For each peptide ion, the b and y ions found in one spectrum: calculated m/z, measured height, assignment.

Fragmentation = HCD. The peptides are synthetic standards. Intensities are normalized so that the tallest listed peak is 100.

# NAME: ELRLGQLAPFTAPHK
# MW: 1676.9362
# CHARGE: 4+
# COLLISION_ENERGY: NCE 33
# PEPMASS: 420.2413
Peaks
147.113,11 y1; 191.116,6 y3++; 226.634,1 y4++;
243.134,1 b2; 266.482,7 y7+++; 277.158,1 y5++;
284.172,18 y2; 285.174,2 b5++; 349.203,3 b6++;
350.692,3 y6++; 381.224,100 y3; 399.219,40 y7++;
405.745,2 b7++; 434.737,4 y8++; 441.264,1 b8++;
452.262,12 y4; 553.309,37 y5; 555.309,2 y10++;
697.399,18 b6; 700.378,27 y6; 797.430,14 y7;
810.483,6 b7; 881.520,7 b8
END

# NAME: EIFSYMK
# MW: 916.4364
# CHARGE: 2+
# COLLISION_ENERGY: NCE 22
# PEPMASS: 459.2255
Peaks
147.113,12 y1; 243.134,9 b2; 278.153,17 y2;
338.162,57 y5++; 394.704,2 y6++; 441.217,42 y3;
528.249,79 y4; 675.317,100 y5; 788.401,2 y6
END

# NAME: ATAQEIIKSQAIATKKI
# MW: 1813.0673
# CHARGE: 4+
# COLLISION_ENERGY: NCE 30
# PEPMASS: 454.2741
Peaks
132.102,30 y1; 173.092,61 b2; 260.197,41 y2;
280.692,7 y5++; 337.234,10 y6++; 372.753,6 y7++;
388.292,14 y3; 471.766,5 b9++; 480.298,12 y9++;
489.340,23 y4; 524.322,17 y14+++; 544.345,38 y10++;
548.001,20 y15+++; 560.377,70 y5; 600.887,55 y11++;
657.429,44 y12++; 673.461,14 y6; 721.951,100 y13++;
744.498,11 y7; 785.980,19 y14++; 959.588,18 y9;
1087.683,6 y10
END

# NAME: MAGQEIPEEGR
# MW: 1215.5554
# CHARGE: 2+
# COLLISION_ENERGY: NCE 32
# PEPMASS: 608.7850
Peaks
175.119,3 y1; 203.085,14 b2; 232.140,8 y2;
260.106,5 b3; 294.143,3 y5++; 350.685,1 y6++;
361.183,7 y3; 388.165,5 b4; 490.226,2 y4;
517.208,7 b5; 587.278,100 y5; 700.362,25 y6;
829.405,30 y7; 957.464,3 y8; 1014.485,27 y9;
1085.522,8 y10
END